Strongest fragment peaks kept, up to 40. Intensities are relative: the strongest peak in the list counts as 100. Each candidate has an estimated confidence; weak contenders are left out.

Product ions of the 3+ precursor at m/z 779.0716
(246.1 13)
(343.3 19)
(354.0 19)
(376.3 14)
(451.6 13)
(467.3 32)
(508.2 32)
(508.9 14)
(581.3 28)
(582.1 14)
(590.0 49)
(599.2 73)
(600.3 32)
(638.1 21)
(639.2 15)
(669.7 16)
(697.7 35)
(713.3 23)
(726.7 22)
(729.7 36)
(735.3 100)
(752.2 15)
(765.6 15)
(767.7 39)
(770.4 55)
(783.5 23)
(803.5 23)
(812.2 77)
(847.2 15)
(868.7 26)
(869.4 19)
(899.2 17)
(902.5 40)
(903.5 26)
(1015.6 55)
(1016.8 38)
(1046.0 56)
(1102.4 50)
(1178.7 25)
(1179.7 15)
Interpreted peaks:
y2 246.1
y5 599.2
y6 713.3
y7 770.4
b1 343.3
b5 803.5
b6 902.5
b7 1015.6
b8 1178.7
b9(2+) 669.7
b11(2+) 783.5
b12(2+) 812.2
b13(2+) 869.4
b16(2+) 1046.0
b17(2+) 1102.4
y5-H2O 581.3
y5 isotope 600.3
b6 isotope 903.5
b7 isotope 1016.8
b8 isotope 1179.7
Putative IDs:
  (tmt)-LPFSEVIYC(cam)NIGNPQQLN	99%
Mods: a TMT 6/10/11-plex tag on the N-terminus and carbamidomethylation on C9
Precursor error: +2.1 ppm
Bond coverage: 11 of 17
Protein: Alanine transaminase (PAPYR_3344, A0ABQ8UMD4)
Location: 44-61
Protein's organism: Paratrimastix pyriformis
Cleavage: one end was not made by the enzyme
Stretches of unproven order: P2-E5, N10-I11, P14-Q16

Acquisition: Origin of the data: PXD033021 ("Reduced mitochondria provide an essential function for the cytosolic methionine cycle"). The sample originates from Paratrimastix pyriformis. Recorded for this sample: material: cells; tmt channels: differential centrifugation subcellular fractions (LOPIT). Digestion protease: trypsin. Which instrument and fragmentation? Orbitrap Fusion and CID. Fragment m/z values are accurate only to about 0.5.